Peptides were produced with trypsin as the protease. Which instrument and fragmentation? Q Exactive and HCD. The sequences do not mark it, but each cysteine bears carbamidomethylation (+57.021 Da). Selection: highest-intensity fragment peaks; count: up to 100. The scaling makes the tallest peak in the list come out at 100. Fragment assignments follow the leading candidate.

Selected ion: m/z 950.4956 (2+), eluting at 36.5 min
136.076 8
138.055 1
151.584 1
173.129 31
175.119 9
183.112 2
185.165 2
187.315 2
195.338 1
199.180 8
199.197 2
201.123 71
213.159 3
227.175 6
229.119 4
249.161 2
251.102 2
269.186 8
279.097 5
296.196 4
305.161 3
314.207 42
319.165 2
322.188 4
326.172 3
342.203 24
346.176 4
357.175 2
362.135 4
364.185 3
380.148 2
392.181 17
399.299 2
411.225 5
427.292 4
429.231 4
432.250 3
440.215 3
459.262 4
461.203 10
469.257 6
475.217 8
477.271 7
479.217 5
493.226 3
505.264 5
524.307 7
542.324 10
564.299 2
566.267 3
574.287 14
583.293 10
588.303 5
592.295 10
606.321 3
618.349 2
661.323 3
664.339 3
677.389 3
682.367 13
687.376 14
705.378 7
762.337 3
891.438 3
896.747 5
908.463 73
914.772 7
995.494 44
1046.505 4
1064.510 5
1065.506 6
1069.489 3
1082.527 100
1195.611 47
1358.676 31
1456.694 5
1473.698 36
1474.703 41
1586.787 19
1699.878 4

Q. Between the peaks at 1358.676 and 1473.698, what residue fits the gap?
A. Gap: 115.022 | Match: aspartate (D) | Residue mass: 115.027

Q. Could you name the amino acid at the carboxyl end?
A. Arginine, i.e. R.

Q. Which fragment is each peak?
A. 136.076: Y immonium, 173.129: a2+, 175.119: y1+, 183.112: b2-H2O+, 185.165: VI-CO internal, 199.180: II-CO internal, 201.123: b2+, 213.159: VI internal, 227.175: II internal, 229.119: ID internal, 251.102: DY-CO internal, 279.097: DY internal, 296.196: b3-H2O+, 305.161: y2-NH3+, 314.207: b3+, 322.188: y2+, 326.172: PEV internal, 342.203: IID internal, 346.176: YLS-H2O internal, 364.185: YLS internal, 392.181: IDY internal, 399.299: a4+, 427.292: b4+, 440.215: PEVN internal, 469.257: y3+, 479.217: DYLS internal, 505.264: IIDY internal, 524.307: b5-H2O+, 542.324: b5+, 566.267: y4-NH3+, 677.389: a6+, 682.367: y5+, 687.376: b6-H2O+, 705.378: b6+, 891.438: y7-NH3+, 908.463: y7+, 995.494: y8+, 1064.510: y9-H2O+, 1065.506: y9-NH3+, 1082.527: y9+, 1195.611: y10+, 1358.676: y11+, 1473.698: y12+, 1474.703: y12+ iso1, 1586.787: y13+, 1699.878: y14+

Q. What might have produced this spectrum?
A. TVIIDYLSSPEVNFFR (confidence 0.99)

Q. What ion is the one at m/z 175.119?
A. The peak at m/z 175.119 belongs to y1+, i.e. the last residue (R), charge 1+.